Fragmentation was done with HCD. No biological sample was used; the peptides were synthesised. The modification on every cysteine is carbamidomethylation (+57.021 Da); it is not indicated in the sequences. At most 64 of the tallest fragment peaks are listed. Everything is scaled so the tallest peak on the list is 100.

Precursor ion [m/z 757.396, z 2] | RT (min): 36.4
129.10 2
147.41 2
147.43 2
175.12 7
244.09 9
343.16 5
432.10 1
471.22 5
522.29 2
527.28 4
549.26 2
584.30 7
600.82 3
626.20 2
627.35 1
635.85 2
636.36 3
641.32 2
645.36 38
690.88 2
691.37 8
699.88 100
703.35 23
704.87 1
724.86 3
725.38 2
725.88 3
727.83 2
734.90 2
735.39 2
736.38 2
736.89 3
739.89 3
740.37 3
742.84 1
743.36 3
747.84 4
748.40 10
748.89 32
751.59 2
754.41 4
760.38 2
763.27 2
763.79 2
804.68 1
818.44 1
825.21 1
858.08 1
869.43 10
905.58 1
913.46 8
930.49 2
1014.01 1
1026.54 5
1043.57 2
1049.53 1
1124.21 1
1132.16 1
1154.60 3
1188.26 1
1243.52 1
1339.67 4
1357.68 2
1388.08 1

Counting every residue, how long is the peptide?
The peptide is 12 residues long.

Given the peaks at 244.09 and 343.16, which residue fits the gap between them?
That is a gap of 99.07, so it matches valine (V) (residue mass 99.07).

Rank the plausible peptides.
DQVQLGLDWQRR [0.99]

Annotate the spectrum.
175.12 -> y1, 244.09 -> b2, 343.16 -> b3, 471.22 -> b4, 522.29 -> y8++, 584.30 -> b5, 627.35 -> y4-H2O, 635.85 -> y10++, 641.32 -> b6, 645.36 -> y4, 690.88 -> y11-H2O++, 691.37 -> y11-NH3++, 699.88 -> y11++, 743.36 -> y5-NH3, 748.89 -> prec-NH3++, 754.41 -> b7, 760.38 -> y5, 869.43 -> b8, 913.46 -> y7-NH3, 930.49 -> y7, 1026.54 -> y8-NH3, 1043.57 -> y8, 1154.60 -> y9-NH3, 1339.67 -> b11